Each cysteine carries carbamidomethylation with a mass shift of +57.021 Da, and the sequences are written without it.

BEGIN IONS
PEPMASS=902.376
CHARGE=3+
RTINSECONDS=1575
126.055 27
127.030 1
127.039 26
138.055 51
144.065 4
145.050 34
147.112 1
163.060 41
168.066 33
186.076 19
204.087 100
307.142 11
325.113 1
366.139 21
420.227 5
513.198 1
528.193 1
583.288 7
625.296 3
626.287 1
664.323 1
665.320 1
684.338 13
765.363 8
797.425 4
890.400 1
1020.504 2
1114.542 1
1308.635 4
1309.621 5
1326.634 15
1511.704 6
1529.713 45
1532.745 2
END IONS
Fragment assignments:
147.112 y1 +K
307.142 y2 +C
420.227 y3 +I
583.288 y4 +Y
684.338 y5 +T
797.425 y6 +I
1020.504 b9
513.198 b5-NH3
625.296 b6-H2O
138.055 oxonium HexNAc fragment
144.065 oxonium HexNAc fragment
168.066 oxonium HexNAc-2H2O
186.076 oxonium HexNAc-H2O
204.087 oxonium HexNAc
366.139 oxonium HexHexNAc
528.193 oxonium Hex2HexNAc
765.363 Y1²⁺
1326.634 Y0
1529.713 Y1
Candidate sequences: {"EASQN[Glycan:HexNAc2Hex6]ITYICK": "90%"}
Chemical formula: C108H177N17O60S
Theoretical neutral mass: 2704.1042 Da
Intensity explained: 69%
Cleavages seen: 6 of 10
Protein's organism: Canis lupus
Order not shown by the fragments: E1-N5

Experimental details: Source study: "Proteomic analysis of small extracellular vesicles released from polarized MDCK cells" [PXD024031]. Taxon: Canis lupus familiaris. Sample details: strain: MDCK; material: small extracellular vesicles (100,000 g pellet) from conditioned medium; medium: culture medium without fetal bovine serum. The digest was prepared with trypsin. The experiment used Q Exactive as its mass spectrometer.